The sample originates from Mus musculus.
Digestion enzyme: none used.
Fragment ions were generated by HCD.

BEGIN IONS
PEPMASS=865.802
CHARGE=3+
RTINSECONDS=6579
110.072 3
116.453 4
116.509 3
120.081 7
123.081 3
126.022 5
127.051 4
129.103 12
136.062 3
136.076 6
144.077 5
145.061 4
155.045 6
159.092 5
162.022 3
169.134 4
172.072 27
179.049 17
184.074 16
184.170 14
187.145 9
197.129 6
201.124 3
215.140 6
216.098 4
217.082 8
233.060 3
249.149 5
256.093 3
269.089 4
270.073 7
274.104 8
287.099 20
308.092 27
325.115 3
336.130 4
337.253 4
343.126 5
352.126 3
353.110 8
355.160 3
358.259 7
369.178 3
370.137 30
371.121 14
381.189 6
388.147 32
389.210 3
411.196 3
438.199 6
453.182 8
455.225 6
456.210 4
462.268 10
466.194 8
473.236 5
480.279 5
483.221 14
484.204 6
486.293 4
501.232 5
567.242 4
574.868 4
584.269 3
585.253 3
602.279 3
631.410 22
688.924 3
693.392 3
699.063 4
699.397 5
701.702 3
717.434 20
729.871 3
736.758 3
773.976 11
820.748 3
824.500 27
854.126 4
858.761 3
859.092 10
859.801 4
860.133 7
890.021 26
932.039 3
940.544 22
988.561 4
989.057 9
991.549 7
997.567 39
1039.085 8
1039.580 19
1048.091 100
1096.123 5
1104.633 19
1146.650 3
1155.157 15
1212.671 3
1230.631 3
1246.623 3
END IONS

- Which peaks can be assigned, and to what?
  imm. Y at 136.08 | a2 at 144.08 | b2-NH3 at 155.05 | b2 at 172.07 | internal TI-CO at 187.15 | internal TI-H2O at 197.13 | internal TI at 215.14 | internal TN at 216.10 | internal DT at 217.08 | internal GDT-H2O at 256.09 | b3-H2O at 269.09 | b3-NH3 at 270.07 | internal GDT at 274.10 | b3 at 287.10 | b4-H2O at 370.14 | b4-NH3 at 371.12 | b4 at 388.15 | a5 at 473.24 | b5-H2O at 483.22 | b5-NH3 at 484.20 | b5 at 501.23 | y9²⁺ at 574.87 | b6-H2O at 584.27 | b6-NH3 at 585.25 | b6 at 602.28 | y10²⁺ at 631.41 | y11²⁺ at 688.92 | y12²⁺ at 717.43 | y13²⁺ at 773.98 | y14²⁺ at 824.50 | prec-H2O³⁺ at 859.80 | prec-NH3³⁺ at 860.13 | y15²⁺ at 890.02 | y16-NH3²⁺ at 932.04 | y16²⁺ at 940.54 | y17-H2O²⁺ at 988.56 | y17-NH3²⁺ at 989.06 | y17²⁺ at 997.57 | y18-H2O²⁺ at 1039.09 | y18-NH3²⁺ at 1039.58 | y18²⁺ at 1048.09 | y19-NH3²⁺ at 1096.12 | y19²⁺ at 1104.63 | y20-NH3²⁺ at 1146.65 | y20²⁺ at 1155.16 | y21²⁺ at 1212.67

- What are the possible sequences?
  NGDTITNTMTLGDIVYKRVSKRI
Confidence in the match: 99%

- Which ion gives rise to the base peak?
  The signal at m/z 1048.091 corresponds to y18²⁺, namely the last 18 residues (TNTMTLGDIVYKRVSKRI), charge 2+.

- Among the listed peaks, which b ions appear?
  b2, b3, b4, b5 and b6.

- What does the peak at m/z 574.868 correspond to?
  m/z 574.868 is identified as y9²⁺, representing the last 9 residues (VYKRVSKRI), charge 2+.